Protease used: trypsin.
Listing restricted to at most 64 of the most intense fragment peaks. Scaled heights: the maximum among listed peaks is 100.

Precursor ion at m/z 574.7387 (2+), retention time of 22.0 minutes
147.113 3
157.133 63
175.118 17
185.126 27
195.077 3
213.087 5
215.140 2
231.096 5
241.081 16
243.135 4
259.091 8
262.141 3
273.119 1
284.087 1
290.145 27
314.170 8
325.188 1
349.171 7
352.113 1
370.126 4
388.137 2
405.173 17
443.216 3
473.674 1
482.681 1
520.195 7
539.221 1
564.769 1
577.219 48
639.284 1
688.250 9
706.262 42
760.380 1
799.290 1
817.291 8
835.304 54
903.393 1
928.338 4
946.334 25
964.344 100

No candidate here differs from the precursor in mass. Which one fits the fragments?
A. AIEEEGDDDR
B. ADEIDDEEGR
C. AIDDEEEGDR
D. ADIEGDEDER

A = AIEEEGDDDR.

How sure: confident
Fragment assignments: 157.133 a2 | 175.118 y1 | 185.126 b2 | 215.140 IE-CO internal | 231.096 EE-CO internal | 241.081 EE-H2O internal | 243.135 IE internal | 259.091 EE internal | 273.119 y2-NH3 | 290.145 y2 | 314.170 b3 | 405.173 y3 | 443.216 b4 | 473.674 y8-H2O²⁺ | 482.681 y8²⁺ | 520.195 y4 | 539.221 y9²⁺ | 577.219 y5 | 688.250 y6-H2O | 706.262 y6 | 817.291 y7-H2O | 835.304 y7 | 946.334 y8-H2O | 964.344 y8